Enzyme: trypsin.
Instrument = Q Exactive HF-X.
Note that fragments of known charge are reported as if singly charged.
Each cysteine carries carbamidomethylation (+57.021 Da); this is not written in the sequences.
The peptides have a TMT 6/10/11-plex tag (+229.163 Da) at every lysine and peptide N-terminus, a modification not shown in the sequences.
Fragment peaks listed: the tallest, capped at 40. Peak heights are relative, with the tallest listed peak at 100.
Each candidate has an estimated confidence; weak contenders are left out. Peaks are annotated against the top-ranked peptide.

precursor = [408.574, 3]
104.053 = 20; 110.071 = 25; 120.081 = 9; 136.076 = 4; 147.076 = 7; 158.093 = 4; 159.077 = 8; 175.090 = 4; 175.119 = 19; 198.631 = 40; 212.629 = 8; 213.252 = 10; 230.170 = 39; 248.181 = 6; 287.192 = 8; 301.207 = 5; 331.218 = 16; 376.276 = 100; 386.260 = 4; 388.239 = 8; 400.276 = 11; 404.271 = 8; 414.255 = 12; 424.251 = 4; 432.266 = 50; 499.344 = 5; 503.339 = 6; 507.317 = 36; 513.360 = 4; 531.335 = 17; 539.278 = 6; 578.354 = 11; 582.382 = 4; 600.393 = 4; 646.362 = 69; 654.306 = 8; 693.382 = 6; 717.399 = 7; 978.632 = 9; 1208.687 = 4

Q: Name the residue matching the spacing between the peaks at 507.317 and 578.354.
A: The residue mass of alanine (A) is 71.037, which matches the gap of 71.037.

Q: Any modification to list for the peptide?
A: Negative.

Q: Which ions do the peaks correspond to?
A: 376.28 y1; 646.36 b4; 432.27 b2; 230.17 intact tag; 507.32 y2; 104.05 M immonium; 531.34 b3; 331.22 b1; 414.26 b2-H2O; 578.35 y3; 404.27 a2; 717.40 b5; 503.34 a3; 693.38 y4

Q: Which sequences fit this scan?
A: TTVDAMK
Match probability: 99%

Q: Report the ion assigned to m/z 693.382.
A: At m/z 693.382 the ion is y4, which denotes the last 4 residues (DAMK), charge 1+.

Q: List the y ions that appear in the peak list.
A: y1, y2, y3 and y4.

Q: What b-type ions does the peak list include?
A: b1, b2, b3, b4 and b5.